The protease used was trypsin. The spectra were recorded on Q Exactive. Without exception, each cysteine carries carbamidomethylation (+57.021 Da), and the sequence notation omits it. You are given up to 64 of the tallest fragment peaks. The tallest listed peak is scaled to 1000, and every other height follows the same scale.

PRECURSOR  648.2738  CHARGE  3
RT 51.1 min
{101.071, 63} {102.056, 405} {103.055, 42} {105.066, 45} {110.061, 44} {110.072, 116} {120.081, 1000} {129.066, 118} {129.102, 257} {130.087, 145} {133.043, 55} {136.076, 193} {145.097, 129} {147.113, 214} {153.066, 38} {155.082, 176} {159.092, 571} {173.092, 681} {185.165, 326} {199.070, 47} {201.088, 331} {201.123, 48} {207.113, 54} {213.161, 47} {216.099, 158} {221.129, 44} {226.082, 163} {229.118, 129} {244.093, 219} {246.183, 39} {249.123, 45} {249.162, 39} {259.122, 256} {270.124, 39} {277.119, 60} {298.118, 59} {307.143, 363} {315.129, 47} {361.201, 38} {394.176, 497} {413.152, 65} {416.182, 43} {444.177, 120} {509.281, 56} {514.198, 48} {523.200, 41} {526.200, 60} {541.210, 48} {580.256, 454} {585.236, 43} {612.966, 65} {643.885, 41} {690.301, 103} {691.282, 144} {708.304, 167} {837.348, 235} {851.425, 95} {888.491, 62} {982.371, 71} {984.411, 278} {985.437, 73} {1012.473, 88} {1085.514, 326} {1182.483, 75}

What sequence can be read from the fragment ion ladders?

Neutral precursor mass: 1941.800 Da, from m/z 648.2738 at charge 3+.

Here is the y series, read from the C-terminus and starting from water plus a proton (19.018):
y1 147.113: +128.095 = K
y2 307.143: +160.030 = C(+57.02)
y3 394.176: +87.033 = S
y4 580.256: +186.080 = W
y5 708.304: +128.048 = Q
y6 837.348: +129.044 = E
y7 984.411: +147.063 = F
From the final y ion to the whole peptide (MH+): 958.40 = an unassigned stretch

In the b series, reading runs from the N-terminus and begins at a proton (1.007):
b2 201.088: +200.081 = a gap consistent with A + E
b3 315.129: +114.041 = N
b4 444.177: +129.048 = E

Across the two ladders, b 444.177 to the complement of y 984.411: 515.23 = an unassigned stretch

The steps fix [gap 200.081]NE[gap 515.23]FEQWSCK, where a mass stands for residues that they leave open.

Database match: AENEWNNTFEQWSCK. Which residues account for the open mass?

AE accounts for the 200.081 gap (calc. 200.080).
WNNT accounts for the 515.23 gap (calc. 515.213).
Whole peptide: calculated 1941.795 Da, measured 1941.800.

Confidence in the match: 0.99
Peak labels: 147.113 = y1, 307.143 = y2, 394.176 = y3, 580.256 = y4, 708.304 = y5, 837.348 = y6, 984.411 = y7, 201.088 = b2, 315.129 = b3, 444.177 = b4, 129.102 = y1-H2O, 130.087 = y1-NH3, 690.301 = y5-H2O, 691.282 = y5-NH3, 1182.483 = y9-NH3, 173.092 = a2, 216.099 = internal NT, 221.129 = internal TF-CO, 226.082 = internal EN-H2O, 244.093 = internal EN, 249.123 = internal TF, 277.119 = internal FE, 101.071 = Imm-Q, 102.056 = Imm-E, 120.081 = Imm-F, 133.043 = Imm-C(cam), 159.092 = Imm-W